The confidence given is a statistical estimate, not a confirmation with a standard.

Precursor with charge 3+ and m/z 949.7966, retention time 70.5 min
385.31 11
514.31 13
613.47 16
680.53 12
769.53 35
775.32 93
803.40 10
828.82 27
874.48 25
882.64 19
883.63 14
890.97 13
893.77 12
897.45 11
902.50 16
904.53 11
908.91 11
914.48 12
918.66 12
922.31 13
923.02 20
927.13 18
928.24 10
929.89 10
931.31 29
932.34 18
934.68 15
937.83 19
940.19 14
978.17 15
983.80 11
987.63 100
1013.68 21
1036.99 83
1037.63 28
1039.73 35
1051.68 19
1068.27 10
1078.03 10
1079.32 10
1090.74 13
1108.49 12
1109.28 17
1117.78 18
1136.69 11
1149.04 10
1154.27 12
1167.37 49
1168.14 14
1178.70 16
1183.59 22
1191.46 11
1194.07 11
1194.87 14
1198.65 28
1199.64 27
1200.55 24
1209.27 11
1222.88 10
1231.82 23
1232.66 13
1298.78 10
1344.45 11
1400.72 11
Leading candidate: GVMTAGLDMDSGKPVDMMQ[Deamidated]IGVVEPLR
Estimated probability: 25%
Runners-up: GVMTAGLDMDSGKPVDMMQIGVVEPLR with an M+1 precursor 10%
Precursor neutral mass: 2846.368 Da
Assigned peaks for the leading candidate: b23²⁺ = 1167.37; y7 = 769.53; b20²⁺ = 1039.73; y8 = 882.64; y5 = 613.47; y22²⁺ = 1194.87; y8 iso1 = 883.63; y4 = 514.31; b19²⁺ = 983.80; y3 = 385.31

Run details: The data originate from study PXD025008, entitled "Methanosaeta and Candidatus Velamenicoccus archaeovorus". The digestion used trypsin. Precursors were fragmented using CID; instrument: LTQ Orbitrap Velos. Fragment m/z values are accurate only to about 0.5.